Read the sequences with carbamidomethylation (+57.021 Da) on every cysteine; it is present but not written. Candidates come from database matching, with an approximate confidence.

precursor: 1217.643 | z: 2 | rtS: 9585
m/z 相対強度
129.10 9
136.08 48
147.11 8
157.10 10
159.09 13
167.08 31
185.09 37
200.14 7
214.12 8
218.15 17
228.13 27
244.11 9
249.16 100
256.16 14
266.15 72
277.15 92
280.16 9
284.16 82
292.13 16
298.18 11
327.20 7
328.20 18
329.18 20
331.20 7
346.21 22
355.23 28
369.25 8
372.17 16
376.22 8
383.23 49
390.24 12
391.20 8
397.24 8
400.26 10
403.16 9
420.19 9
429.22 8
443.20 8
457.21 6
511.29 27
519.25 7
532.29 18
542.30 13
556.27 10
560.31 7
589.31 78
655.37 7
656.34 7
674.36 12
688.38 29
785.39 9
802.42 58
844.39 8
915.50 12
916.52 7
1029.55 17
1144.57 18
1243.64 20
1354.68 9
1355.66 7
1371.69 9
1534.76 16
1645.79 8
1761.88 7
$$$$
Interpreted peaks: 249.16 [a2], 277.15 [b2], 284.16 [int PSV], 589.31 [y5], 266.15 [int PSV-H2O], 802.42 [y7], 383.23 [int PSVV], 136.08 [imm. Y], 185.09 [int PS], 167.08 [int PS-H2O], 688.38 [y6], 228.13 [int VQ], 511.29 [int PSVVQ], 346.21 [y3], 1243.64 [y11], 329.18 [y3-NH3], 1144.57 [y10], 532.29 [y4], 328.20 [y3-H2O], 1029.55 [y9], 218.15 [y2], 1534.76 [y13], 372.17 [int GWQ], 292.13 [int QY], 159.09 [imm. W], 674.36 [int PSVVQY], 390.24 [b3], 915.50 [y8], 298.18 [int LPS], 157.10 [int VG], 1354.68 [y12-NH3], 785.39 [y7-NH3], 280.16 [int LPS-H2O], 244.11 [int GW], 420.19 [int QYQ], 1371.69 [y12], 129.10 [y1-H2O], 1645.79 [y14-NH3], 397.24 [int LPSV], 391.20 [int VQY], 147.11 [y1], 214.12 [int NV], 443.20 [int GWQA], 519.25 [int VQYQ], 1761.88 [y15], 327.20 [int VVQ], 200.14 [y2-H2O], 457.21 [int QVDN]
Sequence: YLLPSVVQYQVDNINVGWQAK (confidence 99%)
Share of listed intensity explained: 88% | Source protein: Chaperone protein HscA (hscA, B4EZU4) | Position in protein: 51-71 | Taxon: Proteus mirabilis

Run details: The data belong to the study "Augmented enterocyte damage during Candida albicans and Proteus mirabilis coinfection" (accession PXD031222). Species listed for the study: Candida albicans and Proteus mirabilis HI4320. Conditions of this sample: strain: HI4320; medium: KBM cell culture medium; treatment: none (unconditioned medium); time: 5 h. Enzyme: trypsin. Acquired on Q Exactive HF.